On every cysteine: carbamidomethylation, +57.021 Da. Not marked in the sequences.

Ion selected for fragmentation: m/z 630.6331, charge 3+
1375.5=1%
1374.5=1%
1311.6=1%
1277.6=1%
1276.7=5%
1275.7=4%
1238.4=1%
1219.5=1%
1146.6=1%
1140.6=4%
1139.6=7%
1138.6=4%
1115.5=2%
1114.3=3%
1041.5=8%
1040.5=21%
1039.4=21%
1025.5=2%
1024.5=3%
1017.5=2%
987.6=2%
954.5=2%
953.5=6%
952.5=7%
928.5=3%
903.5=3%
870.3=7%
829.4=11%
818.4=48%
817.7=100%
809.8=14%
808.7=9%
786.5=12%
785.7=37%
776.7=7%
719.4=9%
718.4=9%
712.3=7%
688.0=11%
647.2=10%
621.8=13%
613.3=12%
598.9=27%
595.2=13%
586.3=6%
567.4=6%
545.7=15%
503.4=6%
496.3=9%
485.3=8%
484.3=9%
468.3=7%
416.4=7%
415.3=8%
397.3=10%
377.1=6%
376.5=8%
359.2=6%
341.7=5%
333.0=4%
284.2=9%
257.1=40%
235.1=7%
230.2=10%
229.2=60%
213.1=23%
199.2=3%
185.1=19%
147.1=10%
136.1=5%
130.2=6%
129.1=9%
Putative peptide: [Delta:H(2)C(2)]-TEPNM[Oxidation]HVSSFAYSHIK (probable, 85%); else something else (outside chance, 15%)
Modifications: an acetaldehyde adduct on the N-terminus and oxidation on M5
Calculated mass: 1888.8778 Da
Explained intensity: 40%
Observed mass: 1888.877 Da
Explained peaks: 129.1 = y1-H2O or b2²⁺ | 136.1 = imm. Y | 147.1 = y1 | 199.2 = y3²⁺ | 229.2 = a2 | 257.1 = b2 | 397.3 = y3 | 484.3 = y4 | 545.7 = y14³⁺ | 613.3 = b11-H2O²⁺ | 718.4 = y6 | 817.7 = y14²⁺ | 952.5 = y8 | 1039.4 = y9 | 1138.6 = y10 | 1275.7 = y11

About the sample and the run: The sample was prepared from Danio rerio. The sample: material: extracellular vesicles. The proteins had been digested by trypsin. Instrument: LTQ Orbitrap, HCD. Fragment masses are of low resolution, good to about 0.5 m/z.